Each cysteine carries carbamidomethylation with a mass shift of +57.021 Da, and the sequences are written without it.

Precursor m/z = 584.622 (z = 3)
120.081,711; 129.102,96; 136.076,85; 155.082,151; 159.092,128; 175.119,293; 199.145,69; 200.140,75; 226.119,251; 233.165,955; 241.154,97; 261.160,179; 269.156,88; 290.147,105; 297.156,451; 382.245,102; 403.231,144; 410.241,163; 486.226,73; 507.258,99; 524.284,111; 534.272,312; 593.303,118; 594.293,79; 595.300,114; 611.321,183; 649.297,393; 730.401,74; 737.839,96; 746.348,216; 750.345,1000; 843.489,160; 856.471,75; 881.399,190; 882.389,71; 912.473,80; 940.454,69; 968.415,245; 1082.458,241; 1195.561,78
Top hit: FIPGAALNSMTDMLDR - high, 99%
Chemical formula: C75H122N20O24S2 | Theoretical neutral mass: 1750.8382 Da | Share of listed intensity explained: 76% | Bond coverage: 11 of 15 | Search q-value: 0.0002 | Protein: Isoleucine--tRNA ligase, mitochondrial (Iars2, Q8BIJ6) | Protein positions: 501-516 | Measured neutral mass: 1750.844 Da | Order not shown by the fragments: F1-I2, P3-A6
Ion assignments: 120.081 -> imm(F) | 155.082 -> internal PG | 175.119 -> y1 | 226.119 -> internal PGA | 233.165 -> a2 | 261.160 -> b2 | 290.147 -> y2 | 297.156 -> internal PGAA | 403.231 -> y3 | 410.241 -> internal PGAAL | 524.284 -> internal PGAALN | 534.272 -> y4 | 649.297 -> y5 | 737.839 -> y14-NH3++ | 746.348 -> y14++ | 750.345 -> y6 | 881.399 -> y7 | 968.415 -> y8 | 1082.458 -> y9 | 1195.561 -> y10

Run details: The biological source of the sample is Mus musculus. The study asks how loss of TNFα in muscle affects myoblast differentiation and which proteins in the TNFα pathway change. Primary myoblasts from floxed control and TNFα conditional knockout mice were differentiated for 2 days, and their nuclear and cytoplasmic proteins were profiled separately. Experimental condition: material: primary myoblasts; genotype: floxed control (Tnf flox); time: 2 days differentiation; extract: cytoplasmic protein fraction. The digesting enzyme was trypsin. Instrument and fragmentation method: Orbitrap Exploris 480, HCD.